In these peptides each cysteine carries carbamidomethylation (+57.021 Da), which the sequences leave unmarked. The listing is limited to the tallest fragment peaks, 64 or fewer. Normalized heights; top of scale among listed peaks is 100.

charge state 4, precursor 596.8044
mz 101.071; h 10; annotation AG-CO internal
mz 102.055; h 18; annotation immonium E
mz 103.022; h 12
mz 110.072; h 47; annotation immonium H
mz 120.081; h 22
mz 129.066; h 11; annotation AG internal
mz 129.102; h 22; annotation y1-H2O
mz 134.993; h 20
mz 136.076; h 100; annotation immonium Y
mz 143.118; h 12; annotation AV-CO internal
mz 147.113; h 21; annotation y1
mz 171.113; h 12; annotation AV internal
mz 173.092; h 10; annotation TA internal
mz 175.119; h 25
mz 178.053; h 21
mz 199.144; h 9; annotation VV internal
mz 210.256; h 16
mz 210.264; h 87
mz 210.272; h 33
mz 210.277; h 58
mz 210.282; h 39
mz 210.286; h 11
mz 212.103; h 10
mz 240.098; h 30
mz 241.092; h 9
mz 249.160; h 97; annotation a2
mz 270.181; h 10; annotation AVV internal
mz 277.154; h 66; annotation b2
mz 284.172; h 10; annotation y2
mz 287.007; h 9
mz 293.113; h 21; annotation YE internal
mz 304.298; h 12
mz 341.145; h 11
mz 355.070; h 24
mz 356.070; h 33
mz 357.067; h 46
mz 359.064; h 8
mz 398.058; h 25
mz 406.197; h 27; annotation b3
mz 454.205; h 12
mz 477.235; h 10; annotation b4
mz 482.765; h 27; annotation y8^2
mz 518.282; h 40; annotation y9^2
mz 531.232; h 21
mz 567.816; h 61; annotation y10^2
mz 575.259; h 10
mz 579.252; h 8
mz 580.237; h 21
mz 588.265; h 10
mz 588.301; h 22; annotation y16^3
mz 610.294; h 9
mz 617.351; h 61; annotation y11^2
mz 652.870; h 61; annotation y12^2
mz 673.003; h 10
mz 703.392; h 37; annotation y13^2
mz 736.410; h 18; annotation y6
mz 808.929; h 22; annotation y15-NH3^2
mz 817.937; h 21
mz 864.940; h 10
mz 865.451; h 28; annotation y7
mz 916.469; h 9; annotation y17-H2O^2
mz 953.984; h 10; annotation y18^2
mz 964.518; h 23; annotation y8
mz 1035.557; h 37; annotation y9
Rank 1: IYEAGSENNTAVVAVETHTIHK via the M+1 peak (85%); alternatively something unlisted (15%)
Formula: C103H163N29O36; Backbone bonds with an ion: 14 of 21; From protein: Glucocorticoid modulatory element-binding protein 1 (GMEB1, Q9Y692); Order taken from the database: I1-Y2, G5-S6, E7-N9, T17-I20

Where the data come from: Material from Homo sapiens was analysed. Sample conditions: strain: U2OS; material: cells; method: Q Exactive HF. enzyme=trypsin. Which fragmentation method? HCD.